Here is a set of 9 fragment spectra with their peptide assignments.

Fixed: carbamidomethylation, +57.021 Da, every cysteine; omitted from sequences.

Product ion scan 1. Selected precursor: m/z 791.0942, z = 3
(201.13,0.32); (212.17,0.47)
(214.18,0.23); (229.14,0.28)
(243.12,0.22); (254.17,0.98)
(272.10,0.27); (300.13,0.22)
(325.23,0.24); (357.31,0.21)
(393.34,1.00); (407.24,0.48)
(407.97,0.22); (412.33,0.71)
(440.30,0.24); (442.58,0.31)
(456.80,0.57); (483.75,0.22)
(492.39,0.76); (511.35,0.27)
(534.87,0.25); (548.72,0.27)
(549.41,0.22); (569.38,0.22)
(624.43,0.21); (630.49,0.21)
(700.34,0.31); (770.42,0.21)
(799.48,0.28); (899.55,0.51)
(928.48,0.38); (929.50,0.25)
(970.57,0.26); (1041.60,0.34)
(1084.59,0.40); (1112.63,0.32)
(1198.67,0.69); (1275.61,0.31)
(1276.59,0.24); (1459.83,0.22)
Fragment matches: {"254.17": "y2", "440.30": "y4", "569.38": "y5", "700.34": "y6", "799.48": "y7", "928.48": "y8", "1041.60": "y9", "1112.63": "y10", "1275.61": "y11", "1459.83": "y13", "214.18": "b2", "407.24": "b7++", "456.80": "b8++", "492.39": "b9++", "548.72": "b10++", "630.49": "b11++", "929.50": "y8 isotope", "1276.59": "y11 isotope"}
Ranked matches:
- VNDK[Label:13C(6)15N(2)]NPHVALYALEVMESVVK[Label:13C(6)15N(2)] | 0.99

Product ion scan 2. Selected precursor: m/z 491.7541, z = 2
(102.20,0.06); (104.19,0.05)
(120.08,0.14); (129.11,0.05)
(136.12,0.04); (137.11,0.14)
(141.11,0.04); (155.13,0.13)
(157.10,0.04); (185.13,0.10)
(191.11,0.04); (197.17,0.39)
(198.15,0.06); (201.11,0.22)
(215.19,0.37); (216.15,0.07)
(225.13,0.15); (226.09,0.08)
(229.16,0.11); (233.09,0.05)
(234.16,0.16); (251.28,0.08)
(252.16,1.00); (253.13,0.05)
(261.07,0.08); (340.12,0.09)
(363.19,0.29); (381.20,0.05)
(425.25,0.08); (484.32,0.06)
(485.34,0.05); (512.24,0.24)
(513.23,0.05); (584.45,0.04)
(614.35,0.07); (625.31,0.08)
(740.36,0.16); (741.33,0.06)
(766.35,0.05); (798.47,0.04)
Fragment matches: {"155.13": "y1", "252.16": "y2", "381.20": "y3", "512.24": "y4", "625.31": "y5", "740.36": "y6", "137.11": "y1-H2O", "234.16": "y2-H2O", "363.19": "y3-H2O", "225.13": "b2-H2O", "340.12": "b3-H2O", "215.19": "a2", "513.23": "y4 isotope", "741.33": "y6 isotope"}
Ranked matches:
- ELDIMEPK[Label:13C(6)15N(2)] | 0.99

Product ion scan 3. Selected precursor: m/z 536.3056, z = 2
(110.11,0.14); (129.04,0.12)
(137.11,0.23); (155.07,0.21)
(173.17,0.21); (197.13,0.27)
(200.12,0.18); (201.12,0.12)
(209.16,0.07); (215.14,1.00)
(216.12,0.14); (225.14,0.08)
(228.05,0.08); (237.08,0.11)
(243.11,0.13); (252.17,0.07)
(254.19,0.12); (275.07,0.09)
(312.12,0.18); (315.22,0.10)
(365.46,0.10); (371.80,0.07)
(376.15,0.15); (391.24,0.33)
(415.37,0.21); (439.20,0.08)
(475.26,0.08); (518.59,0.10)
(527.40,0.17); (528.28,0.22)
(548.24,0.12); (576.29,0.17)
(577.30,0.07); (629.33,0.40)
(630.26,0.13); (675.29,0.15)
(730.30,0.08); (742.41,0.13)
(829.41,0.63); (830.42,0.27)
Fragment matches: {"155.07": "y1", "254.19": "y2", "391.24": "y3", "528.28": "y4", "629.33": "y5", "315.22": "y5++", "742.41": "y6", "371.80": "y6++", "829.41": "y7", "415.37": "y7++", "243.11": "b2", "137.11": "y1-H2O", "225.14": "b2-H2O", "312.12": "b3-H2O", "215.14": "a2", "527.40": "parent-H2O++", "110.11": "imm H", "630.26": "y5 isotope", "830.42": "y7 isotope"}
Ranked matches:
- EISITHHVK[Label:13C(6)15N(2)] | 0.99

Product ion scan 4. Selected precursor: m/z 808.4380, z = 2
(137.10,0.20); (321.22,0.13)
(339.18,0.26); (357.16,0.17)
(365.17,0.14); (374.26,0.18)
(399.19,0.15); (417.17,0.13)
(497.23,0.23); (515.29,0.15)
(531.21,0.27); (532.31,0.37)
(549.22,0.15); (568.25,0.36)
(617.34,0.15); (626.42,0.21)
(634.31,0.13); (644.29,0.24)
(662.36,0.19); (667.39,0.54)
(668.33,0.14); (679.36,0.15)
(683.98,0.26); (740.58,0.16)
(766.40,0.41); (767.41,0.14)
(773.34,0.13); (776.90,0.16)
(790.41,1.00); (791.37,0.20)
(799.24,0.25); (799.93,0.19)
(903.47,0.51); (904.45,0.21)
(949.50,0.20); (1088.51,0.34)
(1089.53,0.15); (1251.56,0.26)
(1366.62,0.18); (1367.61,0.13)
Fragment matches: {"339.18": "y3", "497.23": "y5", "568.25": "y6", "667.39": "y7", "766.40": "y8", "903.47": "y9", "1088.51": "y11", "1251.56": "y12", "626.42": "y12++", "1366.62": "y13", "683.98": "y13++", "740.58": "y14++", "365.17": "b3", "949.50": "b8", "321.22": "y3-H2O", "617.34": "y12-H2O++", "799.24": "parent-H2O++", "668.33": "y7 isotope", "767.41": "y8 isotope", "904.45": "y9 isotope", "1089.53": "y11 isotope", "1367.61": "y13 isotope"}
Ranked matches:
- K[Label:13C(6)15N(2)]LDYGQHVVAGTPGR[Label:13C(6)15N(4)] | 0.99

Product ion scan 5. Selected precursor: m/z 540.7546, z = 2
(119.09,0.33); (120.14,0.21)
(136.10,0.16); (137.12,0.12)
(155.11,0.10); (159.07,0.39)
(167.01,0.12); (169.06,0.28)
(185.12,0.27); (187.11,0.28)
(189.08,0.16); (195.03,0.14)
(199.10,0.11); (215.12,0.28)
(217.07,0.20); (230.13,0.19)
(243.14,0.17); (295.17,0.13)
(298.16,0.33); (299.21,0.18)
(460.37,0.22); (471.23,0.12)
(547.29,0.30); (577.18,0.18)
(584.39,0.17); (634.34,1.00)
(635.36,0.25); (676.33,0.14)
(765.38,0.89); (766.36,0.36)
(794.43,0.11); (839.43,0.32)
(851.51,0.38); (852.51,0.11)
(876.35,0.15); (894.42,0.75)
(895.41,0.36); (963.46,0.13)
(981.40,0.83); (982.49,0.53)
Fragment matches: {"185.12": "y1", "460.37": "y3", "547.29": "y4", "634.34": "y5", "765.38": "y6", "894.42": "y7", "981.40": "y8", "187.11": "b2", "295.17": "y2-H2O", "876.35": "y7-H2O", "963.46": "y8-H2O", "169.06": "b2-H2O", "298.16": "b3-H2O", "159.07": "a2", "120.14": "imm F", "635.36": "y5 isotope", "766.36": "y6 isotope", "895.41": "y7 isotope", "982.49": "y8 isotope"}
Ranked matches:
- VSEMSSFQR[Label:13C(6)15N(4)] | 0.99

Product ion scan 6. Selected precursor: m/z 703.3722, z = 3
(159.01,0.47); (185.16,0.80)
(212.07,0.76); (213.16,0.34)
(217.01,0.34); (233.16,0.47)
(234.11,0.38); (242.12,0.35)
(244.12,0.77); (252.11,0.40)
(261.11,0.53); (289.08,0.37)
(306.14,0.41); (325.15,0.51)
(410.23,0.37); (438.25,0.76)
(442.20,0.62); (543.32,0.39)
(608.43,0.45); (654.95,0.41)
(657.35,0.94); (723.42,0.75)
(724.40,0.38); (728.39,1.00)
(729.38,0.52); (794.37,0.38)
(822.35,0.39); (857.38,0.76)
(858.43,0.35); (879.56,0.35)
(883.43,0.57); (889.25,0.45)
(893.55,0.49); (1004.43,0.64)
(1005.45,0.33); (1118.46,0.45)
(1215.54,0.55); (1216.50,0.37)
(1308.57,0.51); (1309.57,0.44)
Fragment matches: {"185.16": "y1", "242.12": "y2", "442.20": "y4", "543.32": "y5", "657.35": "y6", "728.39": "y7", "857.38": "y8", "1004.43": "y9", "1118.46": "y10", "1215.54": "y11", "212.07": "b3", "325.15": "b4", "438.25": "b5", "723.42": "b8", "822.35": "b9", "893.55": "b10", "608.43": "y11++ or b7", "724.40": "b8 isotope", "729.38": "y7 isotope", "858.43": "y8 isotope", "1005.45": "y9 isotope", "1216.50": "y11 isotope"}
Ranked matches:
- PGGLLLGDVAPNFEANTTVGR[Label:13C(6)15N(4)] | 0.99

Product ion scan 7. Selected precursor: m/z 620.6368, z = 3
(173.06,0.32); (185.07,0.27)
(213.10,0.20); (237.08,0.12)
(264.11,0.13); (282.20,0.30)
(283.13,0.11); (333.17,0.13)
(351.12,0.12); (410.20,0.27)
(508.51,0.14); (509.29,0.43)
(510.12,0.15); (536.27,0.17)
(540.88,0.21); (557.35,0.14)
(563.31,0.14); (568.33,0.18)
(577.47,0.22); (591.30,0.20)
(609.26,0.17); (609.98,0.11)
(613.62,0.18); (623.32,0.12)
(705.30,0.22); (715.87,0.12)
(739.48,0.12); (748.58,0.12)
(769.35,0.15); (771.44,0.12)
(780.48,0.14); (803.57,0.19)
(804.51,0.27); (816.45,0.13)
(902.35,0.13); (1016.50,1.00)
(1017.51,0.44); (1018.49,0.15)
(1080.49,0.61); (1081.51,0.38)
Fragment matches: {"185.07": "y1", "282.20": "y2", "410.20": "y3", "509.29": "y4", "769.35": "y6", "1080.49": "y9", "540.88": "y9++", "609.26": "y10++", "715.87": "y12++", "780.48": "y13++", "563.31": "y14+++", "902.35": "y15++", "173.06": "b2", "264.11": "y2-H2O", "771.44": "y13-H2O++", "510.12": "y4 isotope", "1081.51": "y9 isotope"}
Ranked matches:
- GDQENVHPDVM[Oxidation]LVQPR[Label:13C(6)15N(4)] | 0.99

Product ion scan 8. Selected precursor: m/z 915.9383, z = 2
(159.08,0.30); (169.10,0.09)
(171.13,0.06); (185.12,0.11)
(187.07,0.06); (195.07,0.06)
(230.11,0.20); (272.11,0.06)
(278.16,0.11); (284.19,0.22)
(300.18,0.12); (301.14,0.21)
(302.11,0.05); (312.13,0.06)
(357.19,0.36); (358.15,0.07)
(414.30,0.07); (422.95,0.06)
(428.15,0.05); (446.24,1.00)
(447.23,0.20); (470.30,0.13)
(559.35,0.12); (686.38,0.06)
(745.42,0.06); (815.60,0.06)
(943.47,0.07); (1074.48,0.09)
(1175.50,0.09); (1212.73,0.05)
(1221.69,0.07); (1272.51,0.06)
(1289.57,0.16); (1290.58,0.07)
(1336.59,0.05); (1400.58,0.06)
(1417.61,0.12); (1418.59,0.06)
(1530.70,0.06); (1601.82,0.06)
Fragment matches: {"185.12": "y1", "284.19": "y2", "686.38": "y5", "943.47": "y7", "1074.48": "y8", "1175.50": "y9", "1289.57": "y10", "1417.61": "y11", "1601.82": "y13", "230.11": "b2", "301.14": "b3", "414.30": "b4", "1272.51": "y10-NH3", "1400.58": "y11-NH3", "159.08": "imm W", "1290.58": "y10 isotope", "1418.59": "y11 isotope"}
Ranked matches:
- TQALQNTMQEWTDVR[Label:13C(6)15N(4)] | 0.99

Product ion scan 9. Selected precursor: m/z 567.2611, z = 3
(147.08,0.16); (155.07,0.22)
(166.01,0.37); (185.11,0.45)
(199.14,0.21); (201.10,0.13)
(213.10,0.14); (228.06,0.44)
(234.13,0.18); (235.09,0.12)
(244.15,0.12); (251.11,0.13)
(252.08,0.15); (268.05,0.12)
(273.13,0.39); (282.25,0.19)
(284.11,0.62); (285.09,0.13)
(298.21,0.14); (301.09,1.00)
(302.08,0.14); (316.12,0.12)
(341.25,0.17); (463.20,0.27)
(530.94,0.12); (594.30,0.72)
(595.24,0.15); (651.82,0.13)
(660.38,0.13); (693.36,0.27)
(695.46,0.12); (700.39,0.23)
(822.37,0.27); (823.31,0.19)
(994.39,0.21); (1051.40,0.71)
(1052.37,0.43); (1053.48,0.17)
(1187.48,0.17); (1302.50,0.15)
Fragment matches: {"185.11": "y1", "316.12": "y2", "463.20": "y3", "693.36": "y5", "822.37": "y6", "994.39": "y8", "1051.40": "y9", "1187.48": "y10", "1302.50": "y11", "651.82": "y11++", "700.39": "y12++", "301.09": "b2", "273.13": "a2", "594.30": "y4 or y10++", "823.31": "y6 isotope", "1052.37": "y9 isotope"}
Ranked matches:
- YHPDK[Label:13C(6)15N(2)]GGDEVMFMR[Label:13C(6)15N(4)] | 0.99

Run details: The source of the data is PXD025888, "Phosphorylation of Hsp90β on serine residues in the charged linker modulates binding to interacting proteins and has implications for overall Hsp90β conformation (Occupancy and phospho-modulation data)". The biological material was derived from Homo sapiens. What were the spectra measured on? Orbitrap Fusion. Fragment m/z values are accurate only to about 0.5.